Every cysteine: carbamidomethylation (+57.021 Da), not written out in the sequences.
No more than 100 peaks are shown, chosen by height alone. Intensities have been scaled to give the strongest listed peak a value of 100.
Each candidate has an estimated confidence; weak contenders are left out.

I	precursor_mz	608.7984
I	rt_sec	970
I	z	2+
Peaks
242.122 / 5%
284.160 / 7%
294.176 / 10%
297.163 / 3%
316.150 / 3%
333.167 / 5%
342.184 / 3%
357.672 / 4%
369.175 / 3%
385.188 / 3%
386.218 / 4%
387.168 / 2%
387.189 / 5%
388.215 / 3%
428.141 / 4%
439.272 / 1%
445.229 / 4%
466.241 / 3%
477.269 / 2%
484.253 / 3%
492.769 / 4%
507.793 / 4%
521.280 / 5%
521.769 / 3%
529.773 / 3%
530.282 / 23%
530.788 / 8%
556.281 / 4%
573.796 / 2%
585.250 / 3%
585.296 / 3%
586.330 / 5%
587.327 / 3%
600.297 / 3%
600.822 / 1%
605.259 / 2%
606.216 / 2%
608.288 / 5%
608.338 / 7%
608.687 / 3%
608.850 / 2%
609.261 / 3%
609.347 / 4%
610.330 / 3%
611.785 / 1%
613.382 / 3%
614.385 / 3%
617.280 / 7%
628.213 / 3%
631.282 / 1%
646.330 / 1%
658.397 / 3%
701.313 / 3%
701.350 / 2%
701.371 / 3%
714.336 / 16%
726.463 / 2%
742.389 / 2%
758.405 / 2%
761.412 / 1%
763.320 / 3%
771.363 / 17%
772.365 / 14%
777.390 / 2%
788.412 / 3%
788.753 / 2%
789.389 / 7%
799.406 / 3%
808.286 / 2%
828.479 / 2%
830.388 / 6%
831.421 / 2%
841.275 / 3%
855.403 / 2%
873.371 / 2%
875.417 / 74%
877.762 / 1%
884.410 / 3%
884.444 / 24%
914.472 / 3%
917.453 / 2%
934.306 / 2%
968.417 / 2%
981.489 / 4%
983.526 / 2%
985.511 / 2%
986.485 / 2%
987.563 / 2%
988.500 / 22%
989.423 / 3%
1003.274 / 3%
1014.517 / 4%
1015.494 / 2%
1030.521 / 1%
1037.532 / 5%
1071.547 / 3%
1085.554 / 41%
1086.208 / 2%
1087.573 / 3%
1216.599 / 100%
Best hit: MPISSDLSNPR (high, 98%)
Theoretical neutral mass: 1215.5918 Da
Precursor error: -7.8 ppm
Intensity explained: 47%
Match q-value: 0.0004
Precursor neutral mass: 1215.582 Da
Order not shown by the fragments: L7-S8, N9-R11
Marked peaks:
SDL internal 316.150
b3 342.184
y3 386.218
y5 586.330
p-17^2 600.297
b6 631.282
y6 701.350
y7-17 771.363
y7-17 13C 772.365
y8 875.417
y9 988.500
y10 1085.554
p 1216.599

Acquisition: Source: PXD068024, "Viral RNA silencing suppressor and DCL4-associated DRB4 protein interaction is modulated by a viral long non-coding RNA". This one is from Nicotiana benthamiana. Conditions of this sample: material: leaf; treatment: TurboID-EYFP-p14 (bait); extract: streptavidin enrichment of biotinylated proteins; dose: 200 µM biotin; time: 40 h post-infiltration plus 6 h biotin; method: timsTOF Pro 2, DDA. Proteins were subjected to digestion with trypsin.